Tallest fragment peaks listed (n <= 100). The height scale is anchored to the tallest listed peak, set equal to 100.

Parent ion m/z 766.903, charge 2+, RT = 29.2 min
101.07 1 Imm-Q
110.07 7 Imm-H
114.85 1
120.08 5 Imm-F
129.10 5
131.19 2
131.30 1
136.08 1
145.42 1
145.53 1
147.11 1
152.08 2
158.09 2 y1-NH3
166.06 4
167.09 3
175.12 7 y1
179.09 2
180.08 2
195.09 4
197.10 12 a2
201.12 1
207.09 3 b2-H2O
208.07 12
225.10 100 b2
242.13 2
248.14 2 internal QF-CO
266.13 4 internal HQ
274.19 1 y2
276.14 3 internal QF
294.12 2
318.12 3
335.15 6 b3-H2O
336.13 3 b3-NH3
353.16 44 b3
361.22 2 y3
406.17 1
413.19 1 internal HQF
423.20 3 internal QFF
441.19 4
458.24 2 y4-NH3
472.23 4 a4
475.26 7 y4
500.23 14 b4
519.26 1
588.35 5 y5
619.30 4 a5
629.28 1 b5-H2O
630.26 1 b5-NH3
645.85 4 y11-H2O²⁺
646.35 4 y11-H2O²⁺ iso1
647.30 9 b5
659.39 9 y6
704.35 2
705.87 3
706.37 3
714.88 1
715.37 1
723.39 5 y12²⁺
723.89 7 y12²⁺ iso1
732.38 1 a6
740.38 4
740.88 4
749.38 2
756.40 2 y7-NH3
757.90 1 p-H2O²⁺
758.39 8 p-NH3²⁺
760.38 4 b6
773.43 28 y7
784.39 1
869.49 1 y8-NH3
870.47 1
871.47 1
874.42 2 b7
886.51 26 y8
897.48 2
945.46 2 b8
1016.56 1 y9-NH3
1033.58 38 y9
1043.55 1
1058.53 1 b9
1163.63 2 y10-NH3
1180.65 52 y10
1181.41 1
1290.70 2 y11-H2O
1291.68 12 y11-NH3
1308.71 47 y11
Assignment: SHQFFINAINSVR
Probability correct: 99%
Chemical formula: C69H105N21O19 | Monoisotopic mass: 1531.7896 Da | Organism: Methanococcus maripaludis | Stretches of unproven order: none

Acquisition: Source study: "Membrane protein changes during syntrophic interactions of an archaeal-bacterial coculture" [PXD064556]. The study's record names Nitratidesulfovibrio vulgaris str. Hildenborough and Methanococcus maripaludis S2. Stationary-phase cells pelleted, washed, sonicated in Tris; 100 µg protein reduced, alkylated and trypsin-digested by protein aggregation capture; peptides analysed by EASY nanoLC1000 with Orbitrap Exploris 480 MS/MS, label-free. Proteins were subjected to digestion with trypsin. The instrument in this experiment was Orbitrap Exploris 480; ions were fragmented by HCD.